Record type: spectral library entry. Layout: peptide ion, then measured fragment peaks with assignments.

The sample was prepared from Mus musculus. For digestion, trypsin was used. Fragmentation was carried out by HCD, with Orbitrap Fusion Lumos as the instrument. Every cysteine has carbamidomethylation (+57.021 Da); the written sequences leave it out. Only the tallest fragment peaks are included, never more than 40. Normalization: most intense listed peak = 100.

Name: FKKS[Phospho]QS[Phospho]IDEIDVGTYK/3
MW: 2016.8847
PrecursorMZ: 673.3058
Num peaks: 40
167.081 19
175.118 32
178.237 22
198.123 14
201.122 21
240.136 16 int. VGT-H2O
244.165 33
245.075 15
248.160 35
258.145 14 int. VGT
268.165 21
276.171 24 b2
310.176 36 y2
311.175 17
326.859 13
327.173 22
378.233 29
404.268 14 b3
427.218 28
449.741 16
450.239 31 y4-H2O
468.246 64 y4
498.733 32 b8-H3PO4^2
499.229 19
514.770 13
563.255 24 b9-H3PO4^2
567.315 65 y5
597.294 16
624.333 23
635.300 25
641.318 26
644.318 16
665.329 15
682.341 100 y6
795.427 42 y7
906.467 16 y8-H2O
924.458 27
961.515 32
1039.497 68 y9
1102.495 18
Chance of being right: 99%

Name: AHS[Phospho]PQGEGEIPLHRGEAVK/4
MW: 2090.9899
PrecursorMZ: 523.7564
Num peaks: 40
159.076 9 int. GE-CO
167.081 9
174.095 9
175.119 11
187.071 22 int. GE
197.129 6
200.139 8
209.104 9 b2
226.155 7
245.594 13
246.182 8 y2
258.123 6
278.124 11 b3-H3PO4
336.197 9 y9^3
367.211 6
376.103 10 b3
381.209 6
398.723 7 y7^2
453.211 8
455.269 8 y8^2
475.245 11
490.181 17
490.926 8
503.794 100 y9^2
507.270 7
514.768 6
560.339 20 y10^2
587.305 10
601.216 7 b5
653.369 41 y12^2
708.890 12 y13-H2O^2
710.386 6
718.388 6
746.394 19
761.400 12
796.448 9 y7
860.474 16
909.529 7 y8
973.345 12 b9
1006.579 28 y9
Chance of being right: 99%

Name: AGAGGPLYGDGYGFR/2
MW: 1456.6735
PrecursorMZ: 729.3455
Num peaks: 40
129.102 100
130.086 16
136.076 30 immonium Y
147.113 22
155.082 14
159.092 14
167.080 12
169.097 13
173.093 10
175.119 15 y1
178.233 10
183.149 19
197.130 10
199.108 14
200.139 13
201.124 14
211.143 13
212.103 14 int. GGP
226.119 11
226.155 10
227.104 15
240.134 15
244.166 21
286.152 10
297.191 10
348.204 15
378.213 12
599.295 25 y5
601.337 18
680.848 11
714.317 12 y6
768.391 20
771.342 46 y7
777.436 12
934.410 52 y8
1011.538 20
1047.491 13 y9
1144.538 24 y10
1201.567 15 y11
1279.678 13
Chance of being right: 99%

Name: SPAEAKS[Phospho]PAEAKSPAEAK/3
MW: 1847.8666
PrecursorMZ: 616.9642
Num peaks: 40
157.097 46 a2
185.092 35 b2
200.139 23 y2-H2O
218.150 44 y2
238.118 21 b3-H2O
246.156 36
256.129 26 b3
298.140 16 int. PAE
358.190 21
385.172 22 b4
401.227 16 y8^2
456.210 15 b5
515.283 34 y5
549.794 27 y11^2
555.294 24
578.632 16
578.959 30
584.305 100 b6
584.964 27
587.953 27 y17^3
602.315 46 y6
648.352 14 y13-H3PO4^2
653.325 15 b7-H3PO4
682.350 15
683.870 15 y14-H3PO4^2
715.374 46
730.409 19 y7
736.866 15
739.383 13
745.374 34
748.390 17 y15-H3PO4^2
754.381 29
783.910 26 y16-H3PO4^2
795.904 16
801.448 26 y8
804.907 16
832.901 24 y16^2
930.487 21 y9
1098.578 22 y11
1167.596 20 y12-H3PO4
Chance of being right: 99%

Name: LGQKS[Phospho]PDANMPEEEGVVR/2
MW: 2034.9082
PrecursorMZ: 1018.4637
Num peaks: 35
171.114 14 b2
175.119 30 y1
178.232 22
180.114 10
194.828 8
198.124 12
239.151 21
240.134 29
257.160 18 y2-NH3
261.845 10
274.187 16 y2
299.173 54 b3
315.743 10
410.321 10
430.280 18 y4
478.281 14
496.289 25 b5-H3PO4
559.324 11 y5
632.302 11
688.358 13 y6
914.457 69 y8
960.974 17
969.486 11 p-H3PO4^2
969.972 46
973.425 14 b9-H2O
1045.492 26 y9
1150.627 14
1159.545 15 y10
1160.554 22 y10 13C
1219.645 13
1230.572 53 y11
1442.658 70 y13
1443.663 83 y13 13C
1511.678 73 y14-H3PO4
1512.680 100 y14-H3PO4 13C
Chance of being right: 99%